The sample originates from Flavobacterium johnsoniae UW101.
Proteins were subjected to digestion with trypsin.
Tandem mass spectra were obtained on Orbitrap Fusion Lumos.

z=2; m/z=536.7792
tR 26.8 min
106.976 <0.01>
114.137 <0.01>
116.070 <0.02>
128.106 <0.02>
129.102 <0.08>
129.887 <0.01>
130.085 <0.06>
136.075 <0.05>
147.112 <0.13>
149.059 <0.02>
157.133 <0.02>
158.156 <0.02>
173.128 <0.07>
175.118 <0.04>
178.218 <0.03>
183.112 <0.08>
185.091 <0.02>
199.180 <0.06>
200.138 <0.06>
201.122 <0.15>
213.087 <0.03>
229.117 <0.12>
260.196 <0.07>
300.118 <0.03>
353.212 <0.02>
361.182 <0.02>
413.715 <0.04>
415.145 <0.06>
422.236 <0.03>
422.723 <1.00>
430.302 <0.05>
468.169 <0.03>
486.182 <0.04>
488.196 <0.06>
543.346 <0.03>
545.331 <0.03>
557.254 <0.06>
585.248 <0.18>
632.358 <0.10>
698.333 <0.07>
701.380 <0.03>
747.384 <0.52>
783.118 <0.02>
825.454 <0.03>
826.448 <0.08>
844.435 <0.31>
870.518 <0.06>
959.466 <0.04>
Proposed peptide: LDPN[Deamidated]SDAVIK
Estimated confidence: 0.99
Molecular formula: C46H77N11O18 | Monoisotopic mass: 1071.5448 Da | Explained intensity: 74% | Cleavages seen: 8 of 9 | Measured neutral mass: 1071.544 Da | Residues the ladder does not order: A7-V8
Marked peaks:
ion	m/z
y_1-18	129.10
y_1-17	130.09
y_1	147.11
internal-DP-28	185.09
a_2	201.12
internal-DP	213.09
b_2	229.12
y_2	260.20
internal-PN[Deamidated]S	300.12
y_8-18(2+)	413.72
internal-DPN[Deamidated]S	415.15
y_8(2+)	422.72
y_4	430.30
internal-PN[Deamidated]SDA	486.18
y_5	545.33
internal-PN[Deamidated]SDAV	585.25
y_6	632.36
y_7	747.38
y_8	844.44
y_9	959.47